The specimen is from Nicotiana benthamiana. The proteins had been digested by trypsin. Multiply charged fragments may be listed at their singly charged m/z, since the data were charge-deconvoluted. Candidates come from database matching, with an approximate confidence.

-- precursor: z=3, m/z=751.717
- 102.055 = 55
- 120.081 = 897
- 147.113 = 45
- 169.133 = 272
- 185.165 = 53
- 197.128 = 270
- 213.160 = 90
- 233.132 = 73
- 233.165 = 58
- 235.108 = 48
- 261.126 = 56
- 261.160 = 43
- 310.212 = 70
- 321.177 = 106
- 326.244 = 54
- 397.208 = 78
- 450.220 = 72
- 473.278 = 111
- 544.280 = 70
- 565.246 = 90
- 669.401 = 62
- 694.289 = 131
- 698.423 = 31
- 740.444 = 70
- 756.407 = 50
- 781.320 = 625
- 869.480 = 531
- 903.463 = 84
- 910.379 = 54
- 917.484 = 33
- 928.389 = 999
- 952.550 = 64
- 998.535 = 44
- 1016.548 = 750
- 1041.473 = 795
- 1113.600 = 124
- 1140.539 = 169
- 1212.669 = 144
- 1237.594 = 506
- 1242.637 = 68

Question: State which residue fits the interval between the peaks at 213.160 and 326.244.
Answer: It works out to 113.084, which fits leucine or isoleucine (L/I) (residue mass 113.084).

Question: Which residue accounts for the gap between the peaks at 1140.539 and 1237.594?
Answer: Here the gap is 97.055, a match for proline (P) with its residue mass of 97.053.

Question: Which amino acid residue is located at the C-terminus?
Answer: Lysine (K).

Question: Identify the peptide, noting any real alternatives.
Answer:
#1 VLLM(+15.99)PVAEFPVIFSEDESSK (0.99)

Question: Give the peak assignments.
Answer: 928.389: y8; 120.081: imm. F; 1041.473: y9; 1016.548: b9; 781.320: y7; 869.480: b8; 1237.594: y11; 169.133: int(PV-CO); 197.128: int(PV); 1140.539: y10; 1212.669: b11; 694.289: y6; 1113.600: b10; 473.278: b4; 321.177: y3; 565.246: y5; 213.160: b2; 397.208: int(PVAE); 233.132: int(LM(+15.99)-CO); 450.220: y4; 544.280: int(PVAEF); 740.444: b7; 310.212: int(PVI); 952.550: b9-CH4SO; 669.401: b6; 233.165: int(IF-CO); 261.126: int(LM(+15.99)); 102.055: imm. E; 326.244: b3; 910.379: y8-H2O; 185.165: a2; 235.108: int(FS); 147.113: y1; 998.535: b9-H2O; 261.160: int(IF)

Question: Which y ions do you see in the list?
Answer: y1, y3, y4, y5, y6, y7, y8, y9, y10 and y11.

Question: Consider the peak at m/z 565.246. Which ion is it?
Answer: Ion y5 is the peak at m/z 565.246: the last 5 residues (DESSK), charge 1+.

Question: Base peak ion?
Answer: m/z 928.389 is due to y8, that is, the last 8 residues (FSEDESSK), charge 1+.